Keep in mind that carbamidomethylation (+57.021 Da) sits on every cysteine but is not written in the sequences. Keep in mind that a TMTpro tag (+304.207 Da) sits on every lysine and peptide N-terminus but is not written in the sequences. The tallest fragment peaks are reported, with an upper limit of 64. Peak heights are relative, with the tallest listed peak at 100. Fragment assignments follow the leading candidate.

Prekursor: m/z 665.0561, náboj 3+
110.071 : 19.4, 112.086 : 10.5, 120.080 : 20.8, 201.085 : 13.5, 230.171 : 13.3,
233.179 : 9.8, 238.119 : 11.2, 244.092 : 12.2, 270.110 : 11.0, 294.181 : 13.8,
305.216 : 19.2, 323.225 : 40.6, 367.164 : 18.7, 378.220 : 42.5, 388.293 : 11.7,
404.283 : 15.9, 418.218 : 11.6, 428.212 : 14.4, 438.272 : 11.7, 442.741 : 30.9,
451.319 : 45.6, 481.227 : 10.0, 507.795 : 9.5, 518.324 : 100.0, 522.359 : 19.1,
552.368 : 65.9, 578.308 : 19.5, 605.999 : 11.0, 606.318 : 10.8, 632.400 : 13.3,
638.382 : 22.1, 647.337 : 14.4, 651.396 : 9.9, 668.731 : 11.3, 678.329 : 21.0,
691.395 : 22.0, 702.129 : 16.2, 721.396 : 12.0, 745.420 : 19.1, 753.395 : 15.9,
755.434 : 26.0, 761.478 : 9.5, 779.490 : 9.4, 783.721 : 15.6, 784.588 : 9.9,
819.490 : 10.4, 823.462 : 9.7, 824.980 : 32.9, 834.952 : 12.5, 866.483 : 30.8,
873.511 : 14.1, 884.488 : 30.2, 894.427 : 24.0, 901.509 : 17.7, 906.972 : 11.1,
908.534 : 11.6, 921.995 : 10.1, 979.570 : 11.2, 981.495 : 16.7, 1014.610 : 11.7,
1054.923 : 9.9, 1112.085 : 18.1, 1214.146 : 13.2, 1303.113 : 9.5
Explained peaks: 451.32 is y1 +K, 552.37 is y2 +T, 779.49 is y4 +NI, 908.53 is y5 +E, 979.57 is y6 +A, 404.28 is b1 +V, 518.32 is b2 +N, 901.51 is b5 +PR[Deamidated]E, 1014.61 is b6 +I, 507.80 is b6²⁺, 721.40 is b10²⁺, 761.48 is y4-H2O, 755.43 is b4-NH3, 378.22 is b4-NH3²⁺, 884.49 is b5-NH3, 442.74 is b5-NH3²⁺, 873.51 is a5, 428.21 is int(IAEN), 305.22 is tag ion
Top hit: VNPR[Deamidated]EIAENITK
Conf.: 80%
Next best: something else, probability 20%
Precursor neutral mass: 1992.146 Da

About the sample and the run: Derived from Homo sapiens. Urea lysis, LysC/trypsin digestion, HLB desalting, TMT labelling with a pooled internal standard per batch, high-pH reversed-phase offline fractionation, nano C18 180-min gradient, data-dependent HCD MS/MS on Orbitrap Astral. Recorded for this sample: run type: fraction series; material: spinal cord tissue; extract: high-pH reversed-phase peptide fraction; fraction: 86. Digested with trypsin. Instrument: Orbitrap Astral (fragmentation by HCD).